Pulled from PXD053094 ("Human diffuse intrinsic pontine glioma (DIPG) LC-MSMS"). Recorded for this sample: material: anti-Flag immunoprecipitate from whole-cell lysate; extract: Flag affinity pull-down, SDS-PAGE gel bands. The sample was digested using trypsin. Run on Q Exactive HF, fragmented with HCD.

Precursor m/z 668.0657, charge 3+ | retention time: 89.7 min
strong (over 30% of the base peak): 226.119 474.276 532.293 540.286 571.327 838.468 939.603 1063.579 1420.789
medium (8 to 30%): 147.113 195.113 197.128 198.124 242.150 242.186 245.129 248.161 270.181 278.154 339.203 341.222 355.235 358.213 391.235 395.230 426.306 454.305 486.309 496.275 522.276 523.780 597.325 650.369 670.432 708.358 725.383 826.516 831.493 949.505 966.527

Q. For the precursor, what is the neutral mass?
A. Subtract 1.00728 from the m/z and multiply the result by 3: 2001.175 Da.

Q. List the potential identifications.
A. VGIALKPFLPQLQTTFTK (prob. 99%)

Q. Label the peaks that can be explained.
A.
- y9, 1063.579
- y7, 838.468
- b9, 939.603
- y9^2, 532.293
- internal-PQ, 226.119
- y12, 1420.789
- y6, 725.383
- internal-LKPF, 486.309
- y5, 597.325
- internal-QL, 242.150
- b8, 826.516
- y8, 966.527
- internal-PF, 245.129
- internal-PFL, 358.213
- b4, 341.222
- y9-NH3^2, 523.780
- internal-LPQ, 339.203
- y8-NH3, 949.505
- y1, 147.113
- y6-NH3, 708.358
- b3, 270.181
- y2, 248.161
- b5, 454.305
- y4, 496.275
- a5, 426.306
- internal-GIAL, 355.235
- a3, 242.186
- y3, 395.230
- internal-PQ-CO, 198.124
- y14^2, 831.493

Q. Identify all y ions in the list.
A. y1, y2, y3, y4, y5, y6, y7, y8, y9, y12 and y14.

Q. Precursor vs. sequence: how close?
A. We calculate m/z 668.0627, so the error is +4.5 ppm.

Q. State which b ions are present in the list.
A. b3, b4, b5, b8 and b9.

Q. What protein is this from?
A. Stalled ribosome sensor GCN1 (GCN1, Q92616), residues 2337 to 2354.